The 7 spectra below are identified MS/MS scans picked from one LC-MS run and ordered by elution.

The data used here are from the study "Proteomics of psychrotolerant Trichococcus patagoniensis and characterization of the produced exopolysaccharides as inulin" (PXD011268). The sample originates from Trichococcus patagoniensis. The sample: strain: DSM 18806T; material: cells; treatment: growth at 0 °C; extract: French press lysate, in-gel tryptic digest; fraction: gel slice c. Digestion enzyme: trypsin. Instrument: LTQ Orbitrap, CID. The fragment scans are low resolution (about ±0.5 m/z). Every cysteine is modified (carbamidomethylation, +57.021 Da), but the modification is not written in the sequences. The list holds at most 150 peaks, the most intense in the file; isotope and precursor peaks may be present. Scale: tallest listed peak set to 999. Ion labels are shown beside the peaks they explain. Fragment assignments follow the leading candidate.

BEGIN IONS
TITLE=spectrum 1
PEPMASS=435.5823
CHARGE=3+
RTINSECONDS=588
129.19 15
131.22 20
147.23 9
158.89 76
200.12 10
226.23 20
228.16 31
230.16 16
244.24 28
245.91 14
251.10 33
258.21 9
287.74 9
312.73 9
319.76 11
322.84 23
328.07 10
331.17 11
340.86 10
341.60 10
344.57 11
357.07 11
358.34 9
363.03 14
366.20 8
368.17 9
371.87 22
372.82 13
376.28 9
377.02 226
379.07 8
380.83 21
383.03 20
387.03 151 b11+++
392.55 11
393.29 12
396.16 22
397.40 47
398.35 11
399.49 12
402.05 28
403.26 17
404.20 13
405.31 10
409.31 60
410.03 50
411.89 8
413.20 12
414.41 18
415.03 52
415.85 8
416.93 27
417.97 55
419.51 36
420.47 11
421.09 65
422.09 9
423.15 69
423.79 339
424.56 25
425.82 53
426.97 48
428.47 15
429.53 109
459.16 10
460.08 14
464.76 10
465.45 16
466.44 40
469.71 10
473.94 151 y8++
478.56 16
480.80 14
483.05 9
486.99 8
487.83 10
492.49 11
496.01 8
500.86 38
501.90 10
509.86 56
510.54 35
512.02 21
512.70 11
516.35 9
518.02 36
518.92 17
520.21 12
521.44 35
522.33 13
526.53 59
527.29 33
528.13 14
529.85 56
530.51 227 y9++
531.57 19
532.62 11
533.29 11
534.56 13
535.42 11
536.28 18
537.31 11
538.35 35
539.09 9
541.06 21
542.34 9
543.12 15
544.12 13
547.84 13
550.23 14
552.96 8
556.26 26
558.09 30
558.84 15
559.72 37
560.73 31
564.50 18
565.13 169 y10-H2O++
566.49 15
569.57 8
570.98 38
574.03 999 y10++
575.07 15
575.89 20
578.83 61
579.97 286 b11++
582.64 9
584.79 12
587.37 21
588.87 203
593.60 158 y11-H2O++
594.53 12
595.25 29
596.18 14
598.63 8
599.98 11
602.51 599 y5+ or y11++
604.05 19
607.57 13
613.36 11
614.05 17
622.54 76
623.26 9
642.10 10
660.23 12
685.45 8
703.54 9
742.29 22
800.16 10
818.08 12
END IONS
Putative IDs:
- TGSLSRTDRIAK: 0.99
Calculated mass: 1303.7208 Da
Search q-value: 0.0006
Species: Trichococcus patagoniensis
Neutral mass: 1303.725 Da
Order not fixed by the main ion series: T1-G2, S5-A11

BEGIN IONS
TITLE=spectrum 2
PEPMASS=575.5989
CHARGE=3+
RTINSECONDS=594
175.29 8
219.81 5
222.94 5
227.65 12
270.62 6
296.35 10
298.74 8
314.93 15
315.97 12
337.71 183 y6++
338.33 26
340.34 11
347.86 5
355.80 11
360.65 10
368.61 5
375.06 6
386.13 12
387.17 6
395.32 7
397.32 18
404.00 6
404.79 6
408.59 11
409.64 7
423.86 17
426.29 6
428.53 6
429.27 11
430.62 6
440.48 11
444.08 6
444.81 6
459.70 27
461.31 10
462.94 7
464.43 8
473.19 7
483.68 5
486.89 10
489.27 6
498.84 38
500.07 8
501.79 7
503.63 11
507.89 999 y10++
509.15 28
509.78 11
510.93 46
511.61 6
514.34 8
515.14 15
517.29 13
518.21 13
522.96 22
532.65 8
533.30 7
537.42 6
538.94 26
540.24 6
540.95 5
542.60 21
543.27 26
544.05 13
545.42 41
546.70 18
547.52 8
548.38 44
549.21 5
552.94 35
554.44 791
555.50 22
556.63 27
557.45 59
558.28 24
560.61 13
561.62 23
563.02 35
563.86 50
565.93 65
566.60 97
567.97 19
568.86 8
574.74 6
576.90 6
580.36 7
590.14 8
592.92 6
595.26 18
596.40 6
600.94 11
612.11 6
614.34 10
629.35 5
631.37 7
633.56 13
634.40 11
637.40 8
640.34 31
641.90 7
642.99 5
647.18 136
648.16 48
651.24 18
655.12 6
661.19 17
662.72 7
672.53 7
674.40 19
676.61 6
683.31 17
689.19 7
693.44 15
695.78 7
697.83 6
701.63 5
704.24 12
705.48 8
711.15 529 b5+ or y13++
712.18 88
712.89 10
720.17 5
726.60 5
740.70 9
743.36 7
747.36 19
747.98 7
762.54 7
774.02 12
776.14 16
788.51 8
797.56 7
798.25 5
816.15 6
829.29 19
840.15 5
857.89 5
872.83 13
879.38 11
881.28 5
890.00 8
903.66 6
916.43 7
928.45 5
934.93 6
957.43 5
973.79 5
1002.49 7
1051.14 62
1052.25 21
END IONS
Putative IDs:
- M(ox)RYEDPAGDTGRQGR: 0.99
Calculated mass: 1723.7696 Da
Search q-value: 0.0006
Species: Trichococcus patagoniensis
Neutral mass: 1723.775 Da
Order not fixed by the main ion series: M1-D5, P6-D9, T10-R15

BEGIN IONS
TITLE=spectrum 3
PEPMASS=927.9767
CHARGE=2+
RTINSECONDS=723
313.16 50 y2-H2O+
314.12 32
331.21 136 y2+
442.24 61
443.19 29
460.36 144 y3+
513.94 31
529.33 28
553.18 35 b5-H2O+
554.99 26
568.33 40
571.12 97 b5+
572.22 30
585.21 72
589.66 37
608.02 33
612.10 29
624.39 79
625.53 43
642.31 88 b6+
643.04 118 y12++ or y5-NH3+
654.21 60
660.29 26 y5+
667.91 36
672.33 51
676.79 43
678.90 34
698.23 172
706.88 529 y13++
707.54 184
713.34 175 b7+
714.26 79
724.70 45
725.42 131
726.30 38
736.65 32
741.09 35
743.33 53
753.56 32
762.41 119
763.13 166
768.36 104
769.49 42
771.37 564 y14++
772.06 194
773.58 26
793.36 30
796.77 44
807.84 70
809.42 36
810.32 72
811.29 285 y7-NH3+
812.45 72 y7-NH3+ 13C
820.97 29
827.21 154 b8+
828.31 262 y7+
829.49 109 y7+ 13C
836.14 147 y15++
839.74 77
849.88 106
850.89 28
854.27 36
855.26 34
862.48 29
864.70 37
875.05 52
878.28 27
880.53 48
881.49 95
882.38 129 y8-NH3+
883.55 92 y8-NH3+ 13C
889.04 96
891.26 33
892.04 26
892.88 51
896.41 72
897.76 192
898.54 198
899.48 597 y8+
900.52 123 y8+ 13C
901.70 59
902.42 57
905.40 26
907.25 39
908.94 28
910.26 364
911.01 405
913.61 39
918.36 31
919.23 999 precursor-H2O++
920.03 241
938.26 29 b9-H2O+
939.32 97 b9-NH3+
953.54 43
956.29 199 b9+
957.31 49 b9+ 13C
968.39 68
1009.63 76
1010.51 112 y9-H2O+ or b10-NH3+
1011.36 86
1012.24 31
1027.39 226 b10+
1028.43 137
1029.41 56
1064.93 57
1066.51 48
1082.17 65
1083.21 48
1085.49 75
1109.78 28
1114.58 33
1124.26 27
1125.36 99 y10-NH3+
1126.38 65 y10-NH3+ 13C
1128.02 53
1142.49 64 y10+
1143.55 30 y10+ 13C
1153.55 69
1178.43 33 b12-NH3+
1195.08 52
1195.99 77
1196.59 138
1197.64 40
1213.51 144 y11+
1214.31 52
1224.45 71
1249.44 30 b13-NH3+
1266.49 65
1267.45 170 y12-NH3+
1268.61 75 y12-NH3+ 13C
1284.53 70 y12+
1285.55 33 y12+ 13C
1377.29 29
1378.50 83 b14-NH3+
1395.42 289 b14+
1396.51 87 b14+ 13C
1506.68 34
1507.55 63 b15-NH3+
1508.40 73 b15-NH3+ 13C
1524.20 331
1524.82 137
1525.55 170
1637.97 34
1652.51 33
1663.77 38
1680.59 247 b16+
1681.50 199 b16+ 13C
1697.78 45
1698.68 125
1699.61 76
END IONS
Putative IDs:
- ALEEKAANEAPAAEERR: 0.99
Calculated mass: 1853.9232 Da
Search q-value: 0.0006
Species: Trichococcus patagoniensis
Neutral mass: 1853.939 Da
Order not fixed by the main ion series: A1-L2, P11-A12, A13-E14

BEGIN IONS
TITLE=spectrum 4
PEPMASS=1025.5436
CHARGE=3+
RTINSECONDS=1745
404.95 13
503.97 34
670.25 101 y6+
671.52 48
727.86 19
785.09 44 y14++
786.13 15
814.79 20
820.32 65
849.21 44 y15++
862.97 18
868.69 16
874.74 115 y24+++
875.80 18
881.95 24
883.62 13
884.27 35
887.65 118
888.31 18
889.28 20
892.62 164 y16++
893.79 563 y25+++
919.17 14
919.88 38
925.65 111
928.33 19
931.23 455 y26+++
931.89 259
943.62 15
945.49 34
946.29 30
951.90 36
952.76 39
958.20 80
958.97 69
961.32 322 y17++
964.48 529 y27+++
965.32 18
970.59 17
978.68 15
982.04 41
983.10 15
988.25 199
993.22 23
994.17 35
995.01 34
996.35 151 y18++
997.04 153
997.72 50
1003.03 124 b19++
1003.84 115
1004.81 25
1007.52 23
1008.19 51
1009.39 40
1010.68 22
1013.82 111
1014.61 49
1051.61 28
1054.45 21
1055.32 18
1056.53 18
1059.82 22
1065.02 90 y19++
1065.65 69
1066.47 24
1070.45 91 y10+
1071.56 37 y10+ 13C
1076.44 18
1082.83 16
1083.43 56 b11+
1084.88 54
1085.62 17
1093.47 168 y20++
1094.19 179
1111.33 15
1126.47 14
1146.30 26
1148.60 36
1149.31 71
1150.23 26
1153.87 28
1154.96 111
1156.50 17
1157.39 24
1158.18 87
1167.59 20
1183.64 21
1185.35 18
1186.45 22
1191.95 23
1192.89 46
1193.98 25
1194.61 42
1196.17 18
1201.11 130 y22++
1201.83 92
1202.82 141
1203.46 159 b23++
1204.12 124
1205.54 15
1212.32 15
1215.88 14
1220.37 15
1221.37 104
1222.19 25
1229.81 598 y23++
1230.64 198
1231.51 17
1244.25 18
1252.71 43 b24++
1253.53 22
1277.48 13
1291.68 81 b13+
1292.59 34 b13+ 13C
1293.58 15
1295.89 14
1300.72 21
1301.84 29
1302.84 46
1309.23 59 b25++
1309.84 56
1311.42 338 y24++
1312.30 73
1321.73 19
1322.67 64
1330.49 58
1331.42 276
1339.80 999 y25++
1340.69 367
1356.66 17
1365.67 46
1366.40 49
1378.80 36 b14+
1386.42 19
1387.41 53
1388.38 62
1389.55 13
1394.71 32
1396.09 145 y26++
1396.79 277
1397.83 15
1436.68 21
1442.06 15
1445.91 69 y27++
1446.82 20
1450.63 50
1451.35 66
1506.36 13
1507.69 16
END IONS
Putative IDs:
- IAVIGYGSQGHAHSQNLRDNGNDVIIGIR: 0.99
Calculated mass: 3073.5806 Da
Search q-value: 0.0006
Species: Trichococcus patagoniensis
Neutral mass: 3073.609 Da
Order not fixed by the main ion series: I1-A2, S8-Q9, N16-D19, N20-D23, I26-R29

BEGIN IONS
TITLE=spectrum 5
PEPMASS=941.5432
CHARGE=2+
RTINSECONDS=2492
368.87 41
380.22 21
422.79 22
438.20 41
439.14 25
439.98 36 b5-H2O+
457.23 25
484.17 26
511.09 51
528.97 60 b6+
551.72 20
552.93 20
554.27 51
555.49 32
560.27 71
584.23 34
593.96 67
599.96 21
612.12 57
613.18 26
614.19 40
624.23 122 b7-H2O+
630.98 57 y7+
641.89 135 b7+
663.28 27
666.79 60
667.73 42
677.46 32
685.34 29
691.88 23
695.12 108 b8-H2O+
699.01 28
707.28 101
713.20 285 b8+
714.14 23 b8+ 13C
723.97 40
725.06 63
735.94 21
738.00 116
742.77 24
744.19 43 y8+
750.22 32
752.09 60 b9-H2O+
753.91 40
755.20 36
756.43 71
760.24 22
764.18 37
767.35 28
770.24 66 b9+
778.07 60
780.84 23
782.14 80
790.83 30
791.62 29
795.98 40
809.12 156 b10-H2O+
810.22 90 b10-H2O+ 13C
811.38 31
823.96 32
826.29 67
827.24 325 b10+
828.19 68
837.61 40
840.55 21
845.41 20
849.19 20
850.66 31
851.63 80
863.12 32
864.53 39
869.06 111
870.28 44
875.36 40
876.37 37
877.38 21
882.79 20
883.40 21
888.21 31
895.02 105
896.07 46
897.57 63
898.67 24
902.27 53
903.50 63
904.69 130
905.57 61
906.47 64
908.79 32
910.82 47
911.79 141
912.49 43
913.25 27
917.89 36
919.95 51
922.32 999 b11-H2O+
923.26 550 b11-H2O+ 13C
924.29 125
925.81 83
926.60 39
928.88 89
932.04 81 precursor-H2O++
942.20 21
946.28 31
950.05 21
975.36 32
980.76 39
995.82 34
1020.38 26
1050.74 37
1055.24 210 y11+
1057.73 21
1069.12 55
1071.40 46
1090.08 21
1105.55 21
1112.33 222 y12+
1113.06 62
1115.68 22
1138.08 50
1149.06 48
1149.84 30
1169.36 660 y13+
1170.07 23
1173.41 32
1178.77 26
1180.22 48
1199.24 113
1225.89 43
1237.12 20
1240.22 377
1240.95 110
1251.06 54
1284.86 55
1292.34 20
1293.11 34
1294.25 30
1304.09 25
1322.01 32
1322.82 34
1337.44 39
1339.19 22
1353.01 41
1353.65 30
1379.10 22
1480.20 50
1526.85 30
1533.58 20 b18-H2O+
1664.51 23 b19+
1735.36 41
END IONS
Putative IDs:
- ASGELALAGGLPTIAGTAIAK: 0.90
Calculated mass: 1881.0571 Da
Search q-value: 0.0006
Species: Trichococcus patagoniensis
Neutral mass: 1881.072 Da
Order not fixed by the main ion series: A1-A6, L11-T13, A15-I19, A20-K21

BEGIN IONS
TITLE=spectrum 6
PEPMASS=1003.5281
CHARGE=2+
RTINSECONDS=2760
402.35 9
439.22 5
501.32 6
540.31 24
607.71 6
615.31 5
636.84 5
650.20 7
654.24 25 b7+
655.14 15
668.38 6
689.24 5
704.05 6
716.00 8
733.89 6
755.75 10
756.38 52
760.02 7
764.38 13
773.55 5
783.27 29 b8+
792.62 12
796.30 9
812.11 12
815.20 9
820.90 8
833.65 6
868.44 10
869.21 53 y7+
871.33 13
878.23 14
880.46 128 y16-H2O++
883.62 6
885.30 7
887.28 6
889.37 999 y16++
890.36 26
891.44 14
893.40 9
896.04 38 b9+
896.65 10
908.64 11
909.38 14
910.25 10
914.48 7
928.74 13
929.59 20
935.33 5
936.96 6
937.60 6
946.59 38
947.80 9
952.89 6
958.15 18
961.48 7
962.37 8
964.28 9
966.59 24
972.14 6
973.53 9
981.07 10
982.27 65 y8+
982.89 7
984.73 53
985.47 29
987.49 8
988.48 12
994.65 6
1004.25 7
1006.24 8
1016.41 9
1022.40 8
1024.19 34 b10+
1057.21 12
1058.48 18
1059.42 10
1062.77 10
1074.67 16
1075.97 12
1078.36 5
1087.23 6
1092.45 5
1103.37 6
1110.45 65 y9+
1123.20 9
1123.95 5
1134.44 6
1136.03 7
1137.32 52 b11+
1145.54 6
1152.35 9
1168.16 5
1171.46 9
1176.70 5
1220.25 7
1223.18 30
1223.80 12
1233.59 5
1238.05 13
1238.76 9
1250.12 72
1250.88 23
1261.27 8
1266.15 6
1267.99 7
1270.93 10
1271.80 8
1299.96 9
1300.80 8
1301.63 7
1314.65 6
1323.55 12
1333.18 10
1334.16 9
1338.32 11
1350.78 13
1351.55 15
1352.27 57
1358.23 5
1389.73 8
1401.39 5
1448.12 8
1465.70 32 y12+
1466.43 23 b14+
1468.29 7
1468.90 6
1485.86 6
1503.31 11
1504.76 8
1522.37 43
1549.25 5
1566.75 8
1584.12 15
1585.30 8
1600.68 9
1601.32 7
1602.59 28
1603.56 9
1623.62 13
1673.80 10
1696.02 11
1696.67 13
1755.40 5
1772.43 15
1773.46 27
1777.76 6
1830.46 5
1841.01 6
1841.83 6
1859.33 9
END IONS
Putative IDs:
- IDPGTGLELQLITDTEYK: 0.99
Calculated mass: 2005.0256 Da
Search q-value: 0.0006
Species: Trichococcus patagoniensis
Neutral mass: 2005.042 Da
Order not fixed by the main ion series: I1-D2, P3-G6, I12-D14, T15-K18

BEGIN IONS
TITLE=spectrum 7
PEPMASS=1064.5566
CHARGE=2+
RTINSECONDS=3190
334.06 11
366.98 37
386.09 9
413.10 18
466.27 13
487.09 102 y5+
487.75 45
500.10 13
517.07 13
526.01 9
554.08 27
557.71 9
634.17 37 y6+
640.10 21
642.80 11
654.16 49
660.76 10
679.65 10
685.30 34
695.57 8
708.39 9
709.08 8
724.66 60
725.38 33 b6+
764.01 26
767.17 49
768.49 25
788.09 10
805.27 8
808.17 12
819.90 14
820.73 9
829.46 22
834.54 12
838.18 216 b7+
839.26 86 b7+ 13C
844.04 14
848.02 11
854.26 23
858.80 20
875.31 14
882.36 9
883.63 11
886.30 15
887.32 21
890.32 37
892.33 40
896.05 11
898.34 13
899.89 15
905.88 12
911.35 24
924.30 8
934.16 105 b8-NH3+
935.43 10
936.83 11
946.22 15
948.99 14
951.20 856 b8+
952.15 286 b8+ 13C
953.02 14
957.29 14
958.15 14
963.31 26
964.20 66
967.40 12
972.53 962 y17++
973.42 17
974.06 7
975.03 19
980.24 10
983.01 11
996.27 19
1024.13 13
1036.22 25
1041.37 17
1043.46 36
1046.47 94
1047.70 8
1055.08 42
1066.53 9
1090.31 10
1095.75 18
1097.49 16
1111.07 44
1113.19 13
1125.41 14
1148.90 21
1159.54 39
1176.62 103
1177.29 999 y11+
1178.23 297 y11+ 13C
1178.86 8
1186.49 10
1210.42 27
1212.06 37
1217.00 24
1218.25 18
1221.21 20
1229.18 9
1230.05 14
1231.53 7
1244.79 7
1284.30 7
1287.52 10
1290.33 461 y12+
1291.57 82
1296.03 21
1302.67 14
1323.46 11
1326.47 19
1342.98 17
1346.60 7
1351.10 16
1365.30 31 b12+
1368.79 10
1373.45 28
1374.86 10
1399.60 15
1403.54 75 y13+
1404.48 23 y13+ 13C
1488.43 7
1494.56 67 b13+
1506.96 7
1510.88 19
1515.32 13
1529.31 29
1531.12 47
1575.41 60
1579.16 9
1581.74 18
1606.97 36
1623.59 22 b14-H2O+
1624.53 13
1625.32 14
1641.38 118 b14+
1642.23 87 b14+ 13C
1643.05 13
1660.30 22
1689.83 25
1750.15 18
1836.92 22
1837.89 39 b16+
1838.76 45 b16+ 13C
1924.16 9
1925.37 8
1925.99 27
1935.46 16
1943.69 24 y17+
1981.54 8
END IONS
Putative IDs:
- ALPWEQILPMDAEFPVSGK: 0.90
Calculated mass: 2127.0711 Da
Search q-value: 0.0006
Species: Trichococcus patagoniensis
Neutral mass: 2127.099 Da
Order not fixed by the main ion series: A1-L2, P3-Q6, P9-A12, P15-V16, S17-K19